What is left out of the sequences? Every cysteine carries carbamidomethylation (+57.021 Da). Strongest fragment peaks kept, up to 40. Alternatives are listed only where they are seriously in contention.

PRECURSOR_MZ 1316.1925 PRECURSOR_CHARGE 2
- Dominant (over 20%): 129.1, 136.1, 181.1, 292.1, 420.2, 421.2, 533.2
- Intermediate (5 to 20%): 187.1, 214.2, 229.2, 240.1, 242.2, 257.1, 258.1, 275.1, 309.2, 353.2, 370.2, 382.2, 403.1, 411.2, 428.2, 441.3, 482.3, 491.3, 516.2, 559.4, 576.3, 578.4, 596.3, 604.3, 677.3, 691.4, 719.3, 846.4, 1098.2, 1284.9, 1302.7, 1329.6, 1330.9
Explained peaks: 229.2 = y2 +IP; 1302.7 = y12; 292.1 = b2 +YQ; 420.2 = b3 +Q; 533.2 = b4 +I; 604.3 = b5 +A; 719.3 = b6 +D; 1329.6 = b13; 275.1 = b2-NH3; 403.1 = b3-NH3; 516.2 = b4-NH3; 576.3 = a5; 691.4 = a6 or y13-H2O++; 421.2 = b3 M+1
Peptide candidates:
- YQQIADASGIANPDLIHPGQVLTIP | good
PTMs: none; Chemical formula: C118H187N31O37; Monoisotopic mass: 2630.3704 Da; Explained intensity: 48%; Protein match: LysM domain protein (MSMEI_3575, I7FMU4); Protein positions: 184-208; Taxon: Mycolicibacterium smegmatis

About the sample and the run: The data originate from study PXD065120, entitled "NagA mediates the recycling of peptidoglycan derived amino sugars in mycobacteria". The biological material was derived from Mycolicibacterium smegmatis. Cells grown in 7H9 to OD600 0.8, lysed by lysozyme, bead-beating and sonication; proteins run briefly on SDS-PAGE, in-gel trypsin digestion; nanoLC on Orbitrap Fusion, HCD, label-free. Conditions of this sample: material: whole cells; medium: Middlebrook 7H9; time: mid-exponential phase (OD600 0.8); genotype: nagA deletion mutant. Protease for the digest: trypsin. Data acquired on Orbitrap Fusion. Fragments were measured at unit resolution, so match them within 0.5 m/z.